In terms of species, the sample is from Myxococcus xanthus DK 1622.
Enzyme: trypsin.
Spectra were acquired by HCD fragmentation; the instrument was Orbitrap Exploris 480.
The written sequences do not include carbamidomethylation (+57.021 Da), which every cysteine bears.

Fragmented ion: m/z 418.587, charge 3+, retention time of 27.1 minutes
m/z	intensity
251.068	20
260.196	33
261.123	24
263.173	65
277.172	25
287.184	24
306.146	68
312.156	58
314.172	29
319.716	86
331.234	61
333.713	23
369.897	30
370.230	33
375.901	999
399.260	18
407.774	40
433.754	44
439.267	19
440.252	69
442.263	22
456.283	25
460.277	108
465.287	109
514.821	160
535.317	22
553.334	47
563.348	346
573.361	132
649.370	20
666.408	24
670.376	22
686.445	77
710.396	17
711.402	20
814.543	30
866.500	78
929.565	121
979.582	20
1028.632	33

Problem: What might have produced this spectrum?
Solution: GAPVDKIIEAIK
Confidence in the match: almost certain, 99%

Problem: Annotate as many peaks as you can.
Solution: y10+++ at 375.901, y10++ at 563.348, y9++ at 514.821, y5 at 573.361, y8 at 929.565, y8++ at 465.287, y4 at 460.277, y6 at 686.445, internal-PVDK at 440.252, y3 at 331.234, internal-PVD at 312.156, internal-PVDKI at 553.334, y7++ at 407.774, y2 at 260.196, y9 at 1028.632, y7 at 814.543, internal-IEA at 314.172, y8-H2O++ at 456.283, y5++ at 287.184, y4-H2O at 442.263, y7-NH3++ at 399.260